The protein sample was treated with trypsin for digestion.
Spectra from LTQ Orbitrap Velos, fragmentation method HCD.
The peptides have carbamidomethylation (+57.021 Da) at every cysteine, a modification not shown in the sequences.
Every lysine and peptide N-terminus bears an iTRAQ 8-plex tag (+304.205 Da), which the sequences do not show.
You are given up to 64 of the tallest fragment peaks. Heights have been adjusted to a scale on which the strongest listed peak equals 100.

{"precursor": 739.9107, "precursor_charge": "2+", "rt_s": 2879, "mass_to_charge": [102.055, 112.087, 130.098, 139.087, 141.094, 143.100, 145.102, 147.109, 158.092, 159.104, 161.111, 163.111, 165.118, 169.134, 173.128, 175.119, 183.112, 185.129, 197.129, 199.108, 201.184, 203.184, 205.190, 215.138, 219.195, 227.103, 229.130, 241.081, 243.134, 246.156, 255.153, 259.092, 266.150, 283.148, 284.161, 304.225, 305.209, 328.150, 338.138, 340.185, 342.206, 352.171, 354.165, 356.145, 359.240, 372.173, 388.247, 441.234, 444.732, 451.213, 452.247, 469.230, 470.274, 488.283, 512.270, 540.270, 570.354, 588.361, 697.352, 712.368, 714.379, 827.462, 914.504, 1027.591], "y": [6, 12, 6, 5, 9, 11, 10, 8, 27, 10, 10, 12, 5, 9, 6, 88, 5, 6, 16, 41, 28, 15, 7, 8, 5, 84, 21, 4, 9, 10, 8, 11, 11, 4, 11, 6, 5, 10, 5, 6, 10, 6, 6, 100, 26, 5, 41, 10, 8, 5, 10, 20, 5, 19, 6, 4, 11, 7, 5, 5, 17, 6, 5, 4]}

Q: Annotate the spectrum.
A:
175.119  y1
246.156  y2
359.240  y3
488.283  y4
714.379  y6
827.462  y7
452.247  b1
158.092  y1-NH3
229.130  y2-NH3
470.274  y4-H2O
697.352  y6-NH3
588.361  b3-CH4SO
338.138  int PEE-H2O
340.185  int LPE
354.165  int EEL-H2O
356.145  int PEE
372.173  int EEL
469.230  int LPEE
540.270  int PEELA
102.055  imm E
112.087  imm R-NH3
305.209  cleaved tag

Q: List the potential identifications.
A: M[Oxidation]LSLPEELAR [99%]

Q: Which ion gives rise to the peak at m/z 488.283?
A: m/z 488.283: y4, the last 4 residues (ELAR), charge 1+.

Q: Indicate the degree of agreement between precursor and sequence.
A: The error is -3.3 ppm, given a calculated m/z of 739.9131.